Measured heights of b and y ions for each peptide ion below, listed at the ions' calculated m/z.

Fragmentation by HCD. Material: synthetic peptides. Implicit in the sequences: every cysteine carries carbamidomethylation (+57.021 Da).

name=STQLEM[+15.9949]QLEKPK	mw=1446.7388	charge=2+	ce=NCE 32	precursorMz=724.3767
|m/z (Th)|rel_int|assignment|
|---:|---:|---:|
|147.113|10.0|y1|
|189.087|16.0|b2|
|244.166|100.0|y2|
|317.146|37.0|b3|
|372.261|43.0|y3|
|430.230|17.0|b4|
|445.244|3.0|y7 2+|
|501.303|20.0|y4|
|509.766|3.0|y8 2+|
|559.272|10.0|b5|
|566.308|10.0|y9 2+|
|614.387|16.0|y5|
|630.337|15.0|y10 2+|
|680.861|10.0|y11 2+|
|706.308|5.0|b6|
|742.446|13.0|y6|
|834.366|6.0|b7|
|889.481|27.0|y7|
|947.450|5.0|b8|
|1018.524|41.0|y8|
|1076.493|5.0|b9|
|1131.608|31.0|y9|
|1259.666|7.0|y10|

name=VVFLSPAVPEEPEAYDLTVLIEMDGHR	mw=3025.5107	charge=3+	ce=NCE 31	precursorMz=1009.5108
|m/z (Th)|rel_int|assignment|
|---:|---:|---:|
|175.119|12.5|y1|
|199.144|63.6|b2|
|346.213|75.0|b3|
|369.199|61.4|y3|
|459.297|15.9|b4|
|484.226|9.1|y4|
|485.742|2.3|y8 2+|
|546.329|17.0|b5|
|615.267|20.5|y5|
|714.419|10.2|b7|
|744.309|50.0|y6|
|813.487|8.0|b8|
|857.393|43.2|y7|
|929.954|36.4|y16 2+|
|970.477|68.2|y8|
|994.475|9.1|y17 2+|
|1058.996|2.3|y18 2+|
|1069.546|29.5|y9|
|1107.523|100.0|y19 2+|
|1157.057|14.8|y20 2+|
|1170.594|39.8|y10|
|1241.102|20.5|y22 2+|
|1283.678|27.3|y11|
|1398.705|25.0|y12|
|1561.768|27.3|y13|
|1632.805|9.1|y14|
|1761.848|2.3|y15|
|1858.900|38.6|y16|

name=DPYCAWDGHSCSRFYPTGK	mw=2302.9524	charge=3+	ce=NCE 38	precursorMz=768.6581
|m/z (Th)|rel_int|assignment|
|---:|---:|---:|
|147.113|21.0|y1|
|204.134|54.0|y2|
|213.087|81.0|b2|
|305.182|24.0|y3|
|376.150|40.0|b3|
|402.235|100.0|y4|
|536.181|11.0|b4|
|565.298|12.0|y5|
|601.785|3.0|y10 2+|
|607.218|3.0|b5|
|670.314|17.0|y11 2+|
|698.825|23.0|y12 2+|
|712.366|6.0|y6|
|756.338|21.0|y13 2+|
|793.297|2.0|b6|
|849.378|20.0|y14 2+|
|868.468|7.0|y7|
|884.897|16.0|y15 2+|
|955.500|14.0|y8|
|964.912|12.0|y16 2+|
|1046.444|6.0|y17 2+|
|1115.530|25.0|y9|
|1202.562|51.0|y10|
|1396.643|15.0|y12|
|1511.670|8.0|y13|

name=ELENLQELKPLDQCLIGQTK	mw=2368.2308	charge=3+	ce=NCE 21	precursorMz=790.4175
|m/z (Th)|rel_int|assignment|
|---:|---:|---:|
|147.113|3.2|y1|
|243.134|27.0|b2|
|248.160|9.5|y2|
|372.177|12.7|b3|
|376.219|3.2|y3|
|410.223|4.8|y7 2+|
|433.241|36.5|y4|
|474.253|6.3|y8 2+|
|486.219|9.5|b4|
|531.766|6.3|y9 2+|
|546.325|22.2|y5|
|549.295|1.6|b9 2+|
|599.304|23.8|b5|
|636.834|74.6|y11 2+|
|659.409|15.9|y6|
|700.882|73.0|y12 2+|
|711.877|3.2|b12 2+|
|727.362|11.1|b6|
|757.424|46.0|y13 2+|
|775.907|1.6|b13 2+|
|819.439|12.7|y7|
|821.945|68.3|y14 2+|
|855.922|3.2|b14 2+|
|856.405|7.9|b7|
|885.975|100.0|y15 2+|
|912.464|3.2|b15 2+|
|942.517|27.0|y16 2+|
|947.498|7.9|y8|
|969.006|1.6|b16 2+|
|969.489|11.1|b8|
|999.538|31.7|y17 2+|
|1062.525|7.9|y9|
|1064.059|36.5|y18 2+|
|1097.584|3.2|b9|
|1272.662|14.3|y11|

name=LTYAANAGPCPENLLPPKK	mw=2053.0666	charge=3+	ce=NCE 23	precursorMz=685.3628
|m/z (Th)|rel_int|assignment|
|---:|---:|---:|
|147.113|2.0|y1|
|215.139|27.0|b2|
|372.261|2.0|y3|
|378.202|4.0|b3|
|449.239|6.0|b4|
|469.313|39.0|y4|
|518.313|6.0|y9 2+|
|520.277|4.0|b5|
|582.397|3.0|y5|
|634.320|2.0|b6|
|646.855|9.0|y11 2+|
|675.366|28.0|y12 2+|
|695.481|1.0|y6|
|705.357|4.0|b7|
|710.884|13.0|y13 2+|
|762.378|2.0|b8|
|767.906|26.0|y14 2+|
|803.424|44.0|y15 2+|
|809.524|2.0|y7|
|838.943|40.0|y16 2+|
|920.475|100.0|y17 2+|
|970.999|20.0|y18 2+|
|1019.461|1.0|b10|
|1035.620|9.0|y9|
|1292.703|3.0|y11|
|1349.725|2.0|y12|

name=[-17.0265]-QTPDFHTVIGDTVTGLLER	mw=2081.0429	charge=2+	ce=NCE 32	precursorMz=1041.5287
|m/z (Th)|rel_int|assignment|
|---:|---:|---:|
|175.119|26.0|y1|
|213.087|29.0|b2|
|304.162|7.0|y2|
|310.140|2.0|b3|
|417.246|10.0|y3|
|425.167|25.0|b4|
|530.330|2.0|y4|
|572.235|5.0|b5|
|587.351|10.0|y5|
|688.399|16.0|y6|
|709.294|56.0|b6|
|755.915|27.0|y14 2+|
|787.467|7.0|y7|
|810.342|45.0|b7|
|829.449|10.0|y15 2+|
|888.515|43.0|y8|
|909.410|29.0|b8|
|935.489|12.0|y17 2+|
|1003.542|13.0|y9|
|1022.494|27.0|b9|
|1060.563|100.0|y10|
|1079.516|3.0|b10|
|1173.647|84.0|y11|
|1194.543|8.0|b11|
|1272.716|53.0|y12|
|1373.763|68.0|y13|
|1510.822|13.0|y14|
|1552.728|2.0|b15|
|1665.812|1.0|b16|

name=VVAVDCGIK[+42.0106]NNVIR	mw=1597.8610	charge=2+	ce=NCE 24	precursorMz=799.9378
|m/z (Th)|rel_int|assignment|
|---:|---:|---:|
|175.119|19.0|y1|
|199.144|36.0|b2|
|270.181|57.0|b3|
|288.203|16.0|y2|
|369.250|19.0|b4|
|387.271|6.0|y3|
|484.277|15.0|b5|
|501.314|11.0|y4|
|558.303|14.0|y9 2+|
|615.357|33.0|y5|
|615.817|18.0|y10 2+|
|644.307|6.0|b6|
|665.351|27.0|y11 2+|
|700.869|47.0|y12 2+|
|750.404|5.0|y13 2+|
|785.463|55.0|y6|
|814.413|13.0|b8|
|898.547|12.0|y7|
|955.568|40.0|y8|
|984.518|9.0|b9|
|1098.561|3.0|b10|
|1115.599|42.0|y9|
|1230.626|100.0|y10|
|1311.673|6.0|b12|
|1329.694|28.0|y11|
|1400.731|35.0|y12|
|1424.757|5.0|b13|

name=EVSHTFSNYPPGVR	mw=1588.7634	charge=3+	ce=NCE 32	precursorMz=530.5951
|m/z (Th)|rel_int|assignment|
|---:|---:|---:|
|175.119|7.0|y1|
|214.634|5.0|y4 2+|
|263.161|39.0|y5 2+|
|331.209|4.0|y3|
|428.262|74.0|y4|
|453.209|3.0|b4|
|525.314|100.0|y5|
|554.257|5.0|b5|
|688.378|5.0|y6|
|701.325|4.0|b6|
|788.357|4.0|b7|
|802.421|1.0|y7|
|902.400|23.0|b8|
|1065.464|6.0|b9|

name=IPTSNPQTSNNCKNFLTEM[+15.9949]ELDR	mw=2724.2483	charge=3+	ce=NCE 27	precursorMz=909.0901
|m/z (Th)|rel_int|assignment|
|---:|---:|---:|
|175.119|10.0|y1|
|211.144|10.0|b2|
|513.267|20.0|b5|
|706.348|10.0|y11 2+|
|778.860|10.0|b14 2+|
|900.406|20.0|y14 2+|
|908.936|100.0|b16 2+|
|1022.482|20.0|y8|
|1107.002|90.0|y18 2+|
|1164.023|10.0|y19 2+|
|1207.539|10.0|y20 2+|
|1258.063|20.0|y21 2+|
|1283.594|10.0|y10|
|1306.589|20.0|y22 2+|

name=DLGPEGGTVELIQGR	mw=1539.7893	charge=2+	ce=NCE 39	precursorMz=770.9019
|m/z (Th)|rel_int|assignment|
|---:|---:|---:|
|175.119|31.0|y1|
|229.118|33.0|b2|
|232.140|36.0|y2|
|286.140|8.0|b3|
|360.199|53.0|y3|
|383.193|4.0|b4|
|473.283|39.0|y4|
|586.367|57.0|y5|
|628.336|2.0|y12 2+|
|715.410|54.0|y6|
|727.326|1.0|b8|
|814.478|39.0|y7|
|915.526|23.0|y8|
|972.547|38.0|y9|
|1029.569|100.0|y10|
|1158.611|39.0|y11|
|1255.664|10.0|y12|
|1312.686|11.0|y13|

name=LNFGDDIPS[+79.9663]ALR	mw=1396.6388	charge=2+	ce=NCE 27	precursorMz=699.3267
|m/z (Th)|rel_int|assignment|
|---:|---:|---:|
|175.119|18.0|y1|
|228.134|100.0|b2|
|288.203|10.0|y2|
|375.203|14.0|b3|
|526.238|8.0|y4|
|585.763|27.0|y10 2+|
|623.291|67.0|y5|
|642.785|21.0|y11 2+|
|736.375|16.0|y6|
|775.362|12.0|b7|
|851.402|20.0|y7|
|966.429|13.0|y8|
|1023.451|51.0|y9|
|1170.519|39.0|y10|